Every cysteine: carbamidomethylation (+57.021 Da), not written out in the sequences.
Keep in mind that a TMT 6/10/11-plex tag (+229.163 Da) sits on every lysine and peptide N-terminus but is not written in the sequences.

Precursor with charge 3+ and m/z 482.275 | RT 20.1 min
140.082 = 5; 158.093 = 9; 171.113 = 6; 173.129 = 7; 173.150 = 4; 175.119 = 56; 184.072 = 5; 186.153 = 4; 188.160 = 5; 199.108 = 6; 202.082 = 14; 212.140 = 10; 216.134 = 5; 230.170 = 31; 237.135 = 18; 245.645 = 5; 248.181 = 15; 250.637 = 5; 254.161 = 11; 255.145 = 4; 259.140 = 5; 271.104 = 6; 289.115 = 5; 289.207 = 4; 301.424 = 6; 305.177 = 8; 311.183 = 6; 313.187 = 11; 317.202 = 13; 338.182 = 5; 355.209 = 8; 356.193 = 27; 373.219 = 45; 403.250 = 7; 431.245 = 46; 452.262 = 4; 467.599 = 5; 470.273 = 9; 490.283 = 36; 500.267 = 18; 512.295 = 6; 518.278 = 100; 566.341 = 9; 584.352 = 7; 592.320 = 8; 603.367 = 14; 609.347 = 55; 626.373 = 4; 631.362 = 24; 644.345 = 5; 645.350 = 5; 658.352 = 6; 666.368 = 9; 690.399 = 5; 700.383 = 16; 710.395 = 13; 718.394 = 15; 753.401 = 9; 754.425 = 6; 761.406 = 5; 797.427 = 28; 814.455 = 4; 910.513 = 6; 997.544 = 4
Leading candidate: SNSLSTPRPTR
Confidence: 0.99
Mods: only the fixed ones | Calculated monoisotopic mass: 1443.7997 Da | Share of listed intensity explained: 76% | Cleavages seen: 8 of 10 | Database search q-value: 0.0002 | Species: Mus musculus | Precursor neutral mass: 1443.803 Da | Residues whose order the peaks leave open: P7-R8, P9-T10
Peak identities: 158.093 y1-NH3 | 171.113 internal TP-CO | 175.119 y1 | 184.072 internal NS-H2O | 199.108 internal TP | 202.082 internal NS | 230.170 intact tag | 254.161 internal PR | 259.140 y2-NH3 | 289.207 a1 | 305.177 y5-NH3^2+ | 317.202 b1 | 355.209 y3-H2O | 356.193 y3-NH3 | 373.219 y3 | 403.250 a2 | 431.245 b2 | 452.262 internal TPRP | 490.283 a3 | 500.267 b3-H2O | 512.295 y4-NH3 | 518.278 b3 | 603.367 a4 | 609.347 y5-NH3 | 626.373 y5 | 631.362 b4 | 690.399 a5 | 700.383 b5-H2O | 710.395 y6-NH3 | 718.394 b5 | 797.427 y7-NH3 | 814.455 y7 | 910.513 y8-NH3 | 997.544 y9-NH3

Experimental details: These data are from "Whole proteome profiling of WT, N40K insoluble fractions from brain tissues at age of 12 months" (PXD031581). Species of origin: Mus musculus. Recorded for this sample: run type: fraction series; material: hippocampus; time: 12 months of age; extract: RIPA-insoluble fraction (8 M urea, 2% SDS); tmt mix: wild type and N40K transgenic; fraction: 35. The enzyme used for digestion was trypsin. Tandem mass spectra were obtained on Q Exactive HF by means of HCD fragmentation.